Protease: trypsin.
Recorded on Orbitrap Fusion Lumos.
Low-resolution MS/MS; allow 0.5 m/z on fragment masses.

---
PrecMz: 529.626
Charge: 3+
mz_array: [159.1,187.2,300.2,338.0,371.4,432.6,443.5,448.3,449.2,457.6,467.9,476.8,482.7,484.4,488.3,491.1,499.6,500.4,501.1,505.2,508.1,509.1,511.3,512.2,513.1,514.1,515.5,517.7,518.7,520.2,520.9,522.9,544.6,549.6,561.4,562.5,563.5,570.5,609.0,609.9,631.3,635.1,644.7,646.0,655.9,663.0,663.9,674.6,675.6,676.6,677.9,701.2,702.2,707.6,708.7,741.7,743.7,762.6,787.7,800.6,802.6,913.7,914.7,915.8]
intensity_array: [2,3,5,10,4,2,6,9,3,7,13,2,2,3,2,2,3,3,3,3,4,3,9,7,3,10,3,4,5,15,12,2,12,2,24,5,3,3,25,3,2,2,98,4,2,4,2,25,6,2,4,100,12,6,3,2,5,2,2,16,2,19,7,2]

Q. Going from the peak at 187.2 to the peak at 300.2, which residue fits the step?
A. The residue mass of leucine or isoleucine (L/I) is 113.1, which matches the gap of 113.0.

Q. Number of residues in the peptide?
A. Number of residues: 15.

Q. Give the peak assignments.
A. 448.3 is y4, 561.4 is y5, 674.6 is y6, 338.0 is y6²⁺, 787.7 is y7, 544.6 is y10²⁺, 609.0 is y11²⁺, 644.7 is y12²⁺, 701.2 is y13²⁺, 467.9 is y13³⁺, 187.2 is b2, 300.2 is b3, 371.4 is b4, 500.4 is b5, 800.6 is b8, 913.7 is b9, 457.6 is b9²⁺, 514.1 is b10²⁺, 570.5 is b11²⁺, 635.1 is b12²⁺, 449.2 is y4 isotope, 562.5 is y5 isotope, 675.6 is y6 isotope, 914.7 is b9 isotope

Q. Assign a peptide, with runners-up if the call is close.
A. DALAEGDKIILETAK - 0.99

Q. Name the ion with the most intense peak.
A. You are looking at y13²⁺ at m/z 701.2, which corresponds to the last 13 residues (LAEGDKIILETAK), charge 2+.

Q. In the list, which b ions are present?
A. b2, b3, b4, b5, b8, b9, b10, b11 and b12.